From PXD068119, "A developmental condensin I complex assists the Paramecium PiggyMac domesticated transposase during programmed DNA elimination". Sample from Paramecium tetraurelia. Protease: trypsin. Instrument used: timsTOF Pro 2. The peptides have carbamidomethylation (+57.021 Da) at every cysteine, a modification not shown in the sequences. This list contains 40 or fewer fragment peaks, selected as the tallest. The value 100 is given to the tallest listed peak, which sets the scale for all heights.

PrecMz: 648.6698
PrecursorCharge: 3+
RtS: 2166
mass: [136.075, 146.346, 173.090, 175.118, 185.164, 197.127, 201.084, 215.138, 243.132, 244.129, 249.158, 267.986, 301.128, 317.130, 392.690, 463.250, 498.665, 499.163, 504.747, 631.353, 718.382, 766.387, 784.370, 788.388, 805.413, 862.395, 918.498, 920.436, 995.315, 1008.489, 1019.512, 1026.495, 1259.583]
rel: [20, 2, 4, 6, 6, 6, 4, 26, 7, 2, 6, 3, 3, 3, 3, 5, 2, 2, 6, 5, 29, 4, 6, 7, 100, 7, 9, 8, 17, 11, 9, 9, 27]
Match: EILYHQNQISSNTQLR
Match confidence: highly likely
PTMs: none
Calculated mass: 1942.9861 Da
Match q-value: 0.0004
Assignments: 136.075 = immonium Y, 175.118 = y1, 215.138 = a2, 243.132 = b2, 301.128 = YH internal, 504.747 = b8-H2O^2, 631.353 = y5, 718.382 = y6, 766.387 = b6-H2O, 788.388 = y7-NH3, 805.413 = y7, 918.498 = y8, 1008.489 = b8-H2O, 1026.495 = b8